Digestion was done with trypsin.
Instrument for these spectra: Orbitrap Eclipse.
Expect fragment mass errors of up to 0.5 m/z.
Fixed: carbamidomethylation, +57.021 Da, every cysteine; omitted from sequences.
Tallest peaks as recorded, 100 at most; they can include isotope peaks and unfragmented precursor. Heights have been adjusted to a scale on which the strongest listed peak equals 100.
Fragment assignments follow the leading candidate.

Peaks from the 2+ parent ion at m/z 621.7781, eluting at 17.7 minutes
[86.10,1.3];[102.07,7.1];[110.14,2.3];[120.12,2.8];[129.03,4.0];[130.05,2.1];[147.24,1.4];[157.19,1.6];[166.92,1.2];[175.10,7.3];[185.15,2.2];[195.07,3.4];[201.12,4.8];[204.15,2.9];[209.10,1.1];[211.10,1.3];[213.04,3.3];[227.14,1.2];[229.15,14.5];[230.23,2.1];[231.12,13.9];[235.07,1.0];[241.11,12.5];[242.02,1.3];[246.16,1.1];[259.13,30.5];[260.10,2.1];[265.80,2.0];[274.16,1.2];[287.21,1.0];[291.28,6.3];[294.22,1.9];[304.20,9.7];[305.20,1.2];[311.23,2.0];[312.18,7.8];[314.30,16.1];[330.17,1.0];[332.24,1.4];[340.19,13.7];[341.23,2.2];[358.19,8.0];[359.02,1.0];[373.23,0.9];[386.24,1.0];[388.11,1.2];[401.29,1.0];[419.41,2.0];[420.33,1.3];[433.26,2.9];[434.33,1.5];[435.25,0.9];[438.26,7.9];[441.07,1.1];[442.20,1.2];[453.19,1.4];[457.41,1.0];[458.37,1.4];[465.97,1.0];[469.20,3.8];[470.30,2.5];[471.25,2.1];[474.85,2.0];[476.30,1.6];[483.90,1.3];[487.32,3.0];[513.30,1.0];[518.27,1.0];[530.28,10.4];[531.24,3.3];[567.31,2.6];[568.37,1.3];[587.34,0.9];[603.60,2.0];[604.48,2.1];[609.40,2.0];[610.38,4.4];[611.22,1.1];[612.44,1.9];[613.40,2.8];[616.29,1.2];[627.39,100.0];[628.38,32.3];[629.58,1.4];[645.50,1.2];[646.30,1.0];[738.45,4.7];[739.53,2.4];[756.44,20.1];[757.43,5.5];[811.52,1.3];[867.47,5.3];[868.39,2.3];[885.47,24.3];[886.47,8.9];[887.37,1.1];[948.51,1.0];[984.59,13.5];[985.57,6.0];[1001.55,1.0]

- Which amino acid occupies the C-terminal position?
  Arginine (R).

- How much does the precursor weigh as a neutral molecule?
  Evaluating 2 × (m/z − 1.00728) gives 1241.542 Da.

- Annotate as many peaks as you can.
  y1	175.10
y2	304.20
y3	433.26
y4	530.28
y5	627.39
y5^2	314.30
y6	756.44
y7	885.47
y8	984.59
b2	259.13
b3	358.19
b4	487.32
y5-18	609.40
y5-17	610.38
y6-18	738.45
y7-18	867.47
b2-18	241.11
b3-18	340.19
b4-18	469.20
a1	102.07
a2	231.12
b3 13C	359.02
y4 13C	531.24
y5-17 13C	611.22
y5 13C	628.38
y6-18 13C	739.53
y6 13C	757.43
y7 13C	886.47
y8 13C	985.57

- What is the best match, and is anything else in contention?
  EEVEEPPEER (99%)

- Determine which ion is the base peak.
  It is y5 at m/z 627.39: the last 5 residues (PPEER), charge 1+.

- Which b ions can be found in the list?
  b2, b3 and b4.